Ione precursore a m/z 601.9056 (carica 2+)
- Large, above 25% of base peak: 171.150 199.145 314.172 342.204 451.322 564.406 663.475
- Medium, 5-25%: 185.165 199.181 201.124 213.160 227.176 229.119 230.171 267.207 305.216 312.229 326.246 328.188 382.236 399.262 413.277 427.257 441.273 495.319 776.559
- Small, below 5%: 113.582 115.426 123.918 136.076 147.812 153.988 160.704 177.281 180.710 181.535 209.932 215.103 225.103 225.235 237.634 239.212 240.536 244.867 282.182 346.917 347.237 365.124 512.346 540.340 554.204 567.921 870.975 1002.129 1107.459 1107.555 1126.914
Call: VVDLLVIK(tmtpro) (very high)
Modifications: a TMTpro tag on K8; Molecular formula: C51[13C]7H104N10[15N]2O14; Calculated monoisotopic mass: 1201.7971 Da; Precursor mass error: -0.3 ppm; Cleavages seen: 6 of 7; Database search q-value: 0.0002; Source protein: NADH dehydrogenase [ubiquinone] 1 alpha subcomplex subunit 6 (Ndufa6, Q9CQZ5); Protein positions: 81-88
Fragment ions:
  451.322 y1
  564.406 y2
  663.475 y3
  776.559 y4
  199.145 b2
  314.172 b3
  427.257 b4
  540.340 b5
  171.150 a2
  399.262 a4
  512.346 a5
  185.165 int LV-CO
  199.181 int LL-CO
  201.124 int DL-CO
  213.160 int LV
  215.103 int VD
  227.176 int LL
  229.119 int DL
  326.246 int LLV
  328.188 int VDL
  342.204 int DLL
  441.273 int VDLL
  305.216 whole tag

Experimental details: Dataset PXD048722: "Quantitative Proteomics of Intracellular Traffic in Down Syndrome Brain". Sample organism: Mus musculus. Experimental condition: strain: Ts65Dn x B6C3F1 offspring; material: cerebral cortex synaptic fraction; extract: Triton-insoluble synaptic fraction. Proteolytic enzyme: trypsin. Measured on Orbitrap Fusion.